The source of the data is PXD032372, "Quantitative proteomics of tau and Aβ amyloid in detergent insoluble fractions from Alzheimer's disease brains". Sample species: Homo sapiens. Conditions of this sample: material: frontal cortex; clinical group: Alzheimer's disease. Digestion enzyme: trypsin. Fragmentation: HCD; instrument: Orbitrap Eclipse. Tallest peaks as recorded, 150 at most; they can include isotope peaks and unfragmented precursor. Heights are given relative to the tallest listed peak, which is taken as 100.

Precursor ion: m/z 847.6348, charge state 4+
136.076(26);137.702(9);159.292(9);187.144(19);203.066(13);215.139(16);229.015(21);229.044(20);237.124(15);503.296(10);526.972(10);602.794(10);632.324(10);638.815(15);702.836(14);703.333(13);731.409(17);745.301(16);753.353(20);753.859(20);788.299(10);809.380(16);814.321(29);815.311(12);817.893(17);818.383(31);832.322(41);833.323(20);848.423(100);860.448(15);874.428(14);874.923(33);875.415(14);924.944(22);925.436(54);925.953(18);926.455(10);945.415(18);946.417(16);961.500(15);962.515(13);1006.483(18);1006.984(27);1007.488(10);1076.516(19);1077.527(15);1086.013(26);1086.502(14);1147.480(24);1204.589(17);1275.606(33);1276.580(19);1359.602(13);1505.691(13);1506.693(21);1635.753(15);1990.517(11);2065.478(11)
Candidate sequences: {"KQEEDDSLSDAGTYTIETEAQDTEVEEARK": 0.99}
Modified residues: none
Molecular formula: C138H219N37O62
Precursor error: -0.6 ppm
Protein match: Centrosomal protein of 170 kDa protein B (CEP170B, Q9Y4F5)
Peak labels: 136.08: imm Y, 187.14: int(TI-CO), 203.07: int(DS), 215.14: int(TI), 503.30: y4, 602.79: y10 2+, 702.84: y12 2+, 703.33: y12 2+ iso1, 731.41: y6, 745.30: b6, 753.35: y13 2+, 753.86: y13 2+ iso1, 809.38: y14-NH3 2+, 814.32: b7-H2O, 815.31: b7-NH3, 817.89: y14 2+, 832.32: b7, 833.32: b7 iso1, 860.45: y7, 874.43: y15 2+, 924.94: y16 2+, 945.42: b8, 946.42: b8 iso1, 961.50: y8, 1006.48: y17 2+, 1006.98: y17 2+ iso1, 1007.49: y17 2+ iso2, 1076.52: y9, 1077.53: y9 iso1, 1147.48: b10, 1204.59: y10, 1275.61: y11, 1505.69: y13, 1506.69: y13 iso1